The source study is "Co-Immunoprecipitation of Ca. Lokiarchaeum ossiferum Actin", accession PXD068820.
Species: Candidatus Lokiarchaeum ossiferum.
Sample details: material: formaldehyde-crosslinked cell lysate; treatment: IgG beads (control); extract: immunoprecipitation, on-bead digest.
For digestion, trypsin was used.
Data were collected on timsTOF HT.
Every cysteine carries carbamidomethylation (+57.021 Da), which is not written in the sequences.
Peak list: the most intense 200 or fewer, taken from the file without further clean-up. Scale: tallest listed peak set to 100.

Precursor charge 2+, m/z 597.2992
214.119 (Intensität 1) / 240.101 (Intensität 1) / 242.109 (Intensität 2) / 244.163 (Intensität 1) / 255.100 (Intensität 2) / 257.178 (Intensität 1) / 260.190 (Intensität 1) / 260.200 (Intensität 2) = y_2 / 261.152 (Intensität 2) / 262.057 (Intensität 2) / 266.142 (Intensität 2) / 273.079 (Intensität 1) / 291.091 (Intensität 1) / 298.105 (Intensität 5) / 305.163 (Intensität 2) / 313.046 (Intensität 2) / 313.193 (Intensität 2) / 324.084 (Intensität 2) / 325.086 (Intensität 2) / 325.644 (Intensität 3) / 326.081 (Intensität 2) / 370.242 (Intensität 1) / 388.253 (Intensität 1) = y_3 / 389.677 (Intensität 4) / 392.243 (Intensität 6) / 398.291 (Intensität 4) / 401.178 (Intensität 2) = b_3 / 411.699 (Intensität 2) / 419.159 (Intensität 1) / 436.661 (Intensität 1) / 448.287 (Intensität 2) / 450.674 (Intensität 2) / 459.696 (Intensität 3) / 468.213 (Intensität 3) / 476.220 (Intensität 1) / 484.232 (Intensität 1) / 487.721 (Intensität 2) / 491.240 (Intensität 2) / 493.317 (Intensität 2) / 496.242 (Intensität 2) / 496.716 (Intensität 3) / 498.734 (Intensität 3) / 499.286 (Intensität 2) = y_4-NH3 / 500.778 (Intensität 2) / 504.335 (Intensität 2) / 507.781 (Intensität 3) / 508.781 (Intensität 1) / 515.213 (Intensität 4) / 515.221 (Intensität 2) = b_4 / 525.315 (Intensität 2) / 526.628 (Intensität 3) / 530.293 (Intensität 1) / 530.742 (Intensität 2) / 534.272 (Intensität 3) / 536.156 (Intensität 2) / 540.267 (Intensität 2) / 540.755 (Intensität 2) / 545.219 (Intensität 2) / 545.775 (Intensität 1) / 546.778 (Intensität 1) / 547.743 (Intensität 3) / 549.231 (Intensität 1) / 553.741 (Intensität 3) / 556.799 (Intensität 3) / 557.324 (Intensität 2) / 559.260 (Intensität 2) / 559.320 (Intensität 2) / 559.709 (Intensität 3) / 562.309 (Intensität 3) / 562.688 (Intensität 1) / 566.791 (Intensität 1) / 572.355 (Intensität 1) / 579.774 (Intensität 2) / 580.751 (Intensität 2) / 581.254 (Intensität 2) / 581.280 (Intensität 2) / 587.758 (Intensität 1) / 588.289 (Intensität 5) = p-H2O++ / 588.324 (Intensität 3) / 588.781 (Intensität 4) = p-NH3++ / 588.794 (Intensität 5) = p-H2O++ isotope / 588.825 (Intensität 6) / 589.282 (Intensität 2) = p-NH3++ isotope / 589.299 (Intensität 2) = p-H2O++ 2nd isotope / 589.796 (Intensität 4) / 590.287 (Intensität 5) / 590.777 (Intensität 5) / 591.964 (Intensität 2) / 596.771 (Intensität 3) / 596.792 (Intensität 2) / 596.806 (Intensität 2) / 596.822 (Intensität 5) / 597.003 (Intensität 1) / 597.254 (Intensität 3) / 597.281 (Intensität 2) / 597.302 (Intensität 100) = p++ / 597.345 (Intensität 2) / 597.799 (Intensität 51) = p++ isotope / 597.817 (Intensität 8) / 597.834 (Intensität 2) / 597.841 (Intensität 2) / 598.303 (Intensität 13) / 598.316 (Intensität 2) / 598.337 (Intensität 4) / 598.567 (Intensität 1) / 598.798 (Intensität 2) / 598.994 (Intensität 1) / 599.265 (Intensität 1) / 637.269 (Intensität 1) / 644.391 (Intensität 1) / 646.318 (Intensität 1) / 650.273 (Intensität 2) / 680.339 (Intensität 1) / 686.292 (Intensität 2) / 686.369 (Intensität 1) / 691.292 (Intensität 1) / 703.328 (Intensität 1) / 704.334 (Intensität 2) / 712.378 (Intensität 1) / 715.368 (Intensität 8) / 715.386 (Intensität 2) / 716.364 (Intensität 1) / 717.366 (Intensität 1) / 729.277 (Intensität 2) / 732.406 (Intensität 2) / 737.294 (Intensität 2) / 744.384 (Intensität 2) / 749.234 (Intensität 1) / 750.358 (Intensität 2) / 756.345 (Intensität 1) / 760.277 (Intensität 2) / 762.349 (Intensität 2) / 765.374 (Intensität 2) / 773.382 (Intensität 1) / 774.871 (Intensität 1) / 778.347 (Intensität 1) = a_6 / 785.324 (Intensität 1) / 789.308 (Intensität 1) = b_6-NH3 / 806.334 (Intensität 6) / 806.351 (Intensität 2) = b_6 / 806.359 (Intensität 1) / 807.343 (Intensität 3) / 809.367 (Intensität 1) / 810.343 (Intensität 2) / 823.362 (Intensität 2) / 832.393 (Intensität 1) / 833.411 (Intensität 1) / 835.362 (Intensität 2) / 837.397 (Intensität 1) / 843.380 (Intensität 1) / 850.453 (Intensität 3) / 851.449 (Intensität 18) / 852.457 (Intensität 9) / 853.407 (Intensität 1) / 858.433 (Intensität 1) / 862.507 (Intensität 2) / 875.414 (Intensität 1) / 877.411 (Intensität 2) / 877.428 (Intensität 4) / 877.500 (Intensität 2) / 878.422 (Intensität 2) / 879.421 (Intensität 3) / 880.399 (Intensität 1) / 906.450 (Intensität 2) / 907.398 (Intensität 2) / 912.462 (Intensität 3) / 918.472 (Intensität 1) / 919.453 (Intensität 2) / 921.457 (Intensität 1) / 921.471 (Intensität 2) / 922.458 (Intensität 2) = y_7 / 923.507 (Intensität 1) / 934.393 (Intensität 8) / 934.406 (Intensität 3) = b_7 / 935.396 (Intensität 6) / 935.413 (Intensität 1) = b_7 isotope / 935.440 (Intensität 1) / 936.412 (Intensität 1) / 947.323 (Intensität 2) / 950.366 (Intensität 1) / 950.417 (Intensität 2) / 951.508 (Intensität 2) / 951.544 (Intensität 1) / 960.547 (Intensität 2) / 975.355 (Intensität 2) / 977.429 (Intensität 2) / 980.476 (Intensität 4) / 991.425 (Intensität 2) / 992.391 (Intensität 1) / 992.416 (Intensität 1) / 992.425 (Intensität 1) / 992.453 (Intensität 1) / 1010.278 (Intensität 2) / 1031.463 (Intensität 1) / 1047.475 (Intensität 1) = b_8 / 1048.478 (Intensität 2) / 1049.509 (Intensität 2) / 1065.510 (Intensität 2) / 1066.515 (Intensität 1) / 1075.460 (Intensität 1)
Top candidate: DRENYQQLK
P(correct): 0.90
Theoretical neutral mass: 1192.5836 Da
Precursor error: +0.2 ppm
Bonds covered: 6 of 8
Residues the ladder does not order: D1-R2, Y5-Q6